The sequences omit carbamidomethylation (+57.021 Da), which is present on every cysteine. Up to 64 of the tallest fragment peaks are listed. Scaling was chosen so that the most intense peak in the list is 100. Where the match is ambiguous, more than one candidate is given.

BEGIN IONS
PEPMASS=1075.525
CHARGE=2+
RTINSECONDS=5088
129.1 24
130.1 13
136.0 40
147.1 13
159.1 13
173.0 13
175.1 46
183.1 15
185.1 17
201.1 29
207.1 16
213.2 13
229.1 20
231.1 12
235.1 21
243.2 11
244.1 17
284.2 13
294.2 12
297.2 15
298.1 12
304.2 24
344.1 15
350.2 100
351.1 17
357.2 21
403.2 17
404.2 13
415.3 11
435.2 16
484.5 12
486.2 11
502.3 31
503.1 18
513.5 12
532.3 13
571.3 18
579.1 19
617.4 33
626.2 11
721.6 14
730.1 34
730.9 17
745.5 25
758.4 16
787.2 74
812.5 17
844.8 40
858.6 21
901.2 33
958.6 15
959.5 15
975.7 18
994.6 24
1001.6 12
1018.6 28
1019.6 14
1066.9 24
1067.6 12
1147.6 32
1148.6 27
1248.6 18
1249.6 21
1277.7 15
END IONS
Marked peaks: 175.1: y_1 +R | 304.2: y_2 +E | 403.2: y_3 +V | 502.3: y_4 +V | 617.4: y_5 +D | 745.5: y_6 +K | 858.6: y_7 +L | 1018.6: y_8 +C | 1147.6: y_9 +E | 1248.6: y_10 +T | 730.1: y_12^2+ +PL | 787.2: y_14^2+ +GG | 844.8: y_15^2+ +D | 901.2: y_16^2+ +I | 958.6: y_17^2+ +D | 235.1: b_2 +YA | 350.2: b_3 +D | 1001.6: y_8-NH3 | 207.1: a_2 | 435.2: a_4 | 351.1: b_3 isotope | 1019.6: y_8 isotope | 1148.6: y_9 isotope
Best match: YADIDGGPLTECLKDVVER, high, 99%
PTMs: only the fixed ones
Formula: C92H148N24O33S
Monoisotopic mass: 2149.0361 Da
Share of listed intensity explained: 51%
From protein: 2,3-bisphosphoglycerate-dependent phosphoglycerate mutase (gpmA, A0QR00)
Location: 138-156
Organism: Mycolicibacterium smegmatis

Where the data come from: Species: Mycolicibacterium smegmatis. The proteins were cleaved with trypsin. The peptides were measured on Orbitrap Fusion. Fragment masses are of low resolution, good to about 0.5 m/z.